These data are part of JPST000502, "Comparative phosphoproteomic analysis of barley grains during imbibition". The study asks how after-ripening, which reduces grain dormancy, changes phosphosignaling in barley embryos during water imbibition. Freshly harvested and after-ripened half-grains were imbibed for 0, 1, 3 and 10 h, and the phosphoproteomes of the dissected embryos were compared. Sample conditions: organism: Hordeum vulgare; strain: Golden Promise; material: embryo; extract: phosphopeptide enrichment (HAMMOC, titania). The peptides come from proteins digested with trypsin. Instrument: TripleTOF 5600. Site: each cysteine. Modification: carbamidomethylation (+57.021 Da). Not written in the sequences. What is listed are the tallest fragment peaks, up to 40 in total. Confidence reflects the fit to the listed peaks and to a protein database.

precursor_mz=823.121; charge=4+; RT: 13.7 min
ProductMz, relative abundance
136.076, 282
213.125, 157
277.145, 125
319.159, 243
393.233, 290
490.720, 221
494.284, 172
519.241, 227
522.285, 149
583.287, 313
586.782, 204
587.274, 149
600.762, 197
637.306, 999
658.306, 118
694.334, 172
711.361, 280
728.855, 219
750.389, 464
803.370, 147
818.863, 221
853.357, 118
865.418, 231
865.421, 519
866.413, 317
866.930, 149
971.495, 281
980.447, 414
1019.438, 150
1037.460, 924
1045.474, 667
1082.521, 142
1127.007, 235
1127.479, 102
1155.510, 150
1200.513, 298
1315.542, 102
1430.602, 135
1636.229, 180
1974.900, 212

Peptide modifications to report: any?
Yes, specifically oxidation on M14.

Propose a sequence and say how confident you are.
RHVEDIDDGYDDQM[Oxidation]QTQQQFLQGNQHK (99%)

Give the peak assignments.
136.076  Y immonium
277.145  b2-NH3
319.159  b5^2
393.233  b3
490.720  b8^2
494.284  a4
519.241  b9^2
522.285  b4
583.287  y5
600.762  b10^2
637.306  b5
694.334  y6-NH3
711.361  y6
728.855  y12^2
750.389  b6
818.863  parent-NH3^4
853.357  b14^2
865.418  b7
866.413  y14^2
971.495  y8
980.447  b8
1019.438  b9-H2O
1037.460  b9
1045.474  y17^2
1082.521  y9-NH3
1127.007  y18^2
1155.510  y19^2
1200.513  b10
1315.542  b11
1430.602  b12
1974.900  y16